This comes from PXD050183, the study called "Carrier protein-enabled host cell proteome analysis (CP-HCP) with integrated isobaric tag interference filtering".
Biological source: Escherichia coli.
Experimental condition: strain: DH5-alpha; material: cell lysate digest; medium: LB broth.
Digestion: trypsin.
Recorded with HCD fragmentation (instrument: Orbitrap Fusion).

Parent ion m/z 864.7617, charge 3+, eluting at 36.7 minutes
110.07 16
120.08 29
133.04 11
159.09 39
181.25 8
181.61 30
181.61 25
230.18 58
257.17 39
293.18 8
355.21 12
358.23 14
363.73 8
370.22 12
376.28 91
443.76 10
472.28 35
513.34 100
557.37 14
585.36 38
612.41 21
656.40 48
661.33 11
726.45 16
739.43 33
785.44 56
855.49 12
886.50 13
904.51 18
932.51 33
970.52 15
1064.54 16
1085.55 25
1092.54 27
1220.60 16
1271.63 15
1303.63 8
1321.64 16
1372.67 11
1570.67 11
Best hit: [+229.1629]-QNLAT[+27.9949]FC[+57.0215]QTWDDENVHK[+229.1629]
Reliability: leaning
Lower-ranked matches: [+229.1629]-QNLATFC[+57.0215]QT[+27.9949]WDDENVHK[+229.1629] (doubtful)
Precursor neutral mass: 2591.263 Da
Annotated peaks (first sequence): 513.34 is y2+ | 376.28 is y1+ | 785.44 is b5+ | 656.40 is b4+ | 257.17 is y2++ | 159.09 is immonium W | 585.36 is b3+ | 472.28 is b2+ | 932.51 is b6+ | 120.08 is immonium F | 1092.54 is b7+ | 1085.55 is y7+ | 612.41 is y3+ | 904.51 is a6+ | 1220.60 is b8+ | 1321.64 is b9+ | 110.07 is immonium H | 726.45 is y4+ | 1064.54 is a7+ | 1271.63 is y8+ | 970.52 is y6+ | 358.23 is b1+ | 557.37 is a3+ | 855.49 is y5+ | 1372.67 is y9+ | 133.04 is immonium C(cam) | 1303.63 is b9-H2O+ | 363.73 is y4++